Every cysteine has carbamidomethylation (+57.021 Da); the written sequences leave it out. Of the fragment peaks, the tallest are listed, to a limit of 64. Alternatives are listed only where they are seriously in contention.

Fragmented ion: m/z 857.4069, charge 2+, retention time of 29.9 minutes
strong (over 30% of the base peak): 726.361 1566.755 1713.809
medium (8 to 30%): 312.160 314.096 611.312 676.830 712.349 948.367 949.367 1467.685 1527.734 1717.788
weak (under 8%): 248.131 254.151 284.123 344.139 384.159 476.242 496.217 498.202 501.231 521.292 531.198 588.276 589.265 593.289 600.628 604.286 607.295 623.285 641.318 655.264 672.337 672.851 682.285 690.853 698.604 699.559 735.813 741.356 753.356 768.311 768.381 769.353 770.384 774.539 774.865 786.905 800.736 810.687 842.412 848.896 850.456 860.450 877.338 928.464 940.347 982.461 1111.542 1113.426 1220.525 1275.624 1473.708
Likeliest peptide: DAPVDLPHHAGELDVE
Estimated probability: 99%
Modified residues: none
Chemical formula: C74H112N20O27
Mass error: -0.8 ppm
Bond coverage: 8 of 15
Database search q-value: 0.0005
Protein's organism: Caulobacter vibrioides
Neutral mass: 1712.799 Da
Identified fragments: 604.286 y5; 1527.734 y14; 284.123 b3; 611.312 b6; 982.461 b9; 676.830 b13++; 1467.685 b14; 1566.755 b15; 344.139 y3-H2O; 593.289 b6-H2O; 774.865 b15-H2O++; 848.896 prec-NH3++; 1713.809 prec

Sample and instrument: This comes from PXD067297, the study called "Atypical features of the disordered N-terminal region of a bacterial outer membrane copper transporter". The sample was sourced from Caulobacter vibrioides NA1000. Conditions of this sample: strain: NA1000; medium: PYE. The peptides come from proteins digested with trypsin. Measured on timsTOF Pro.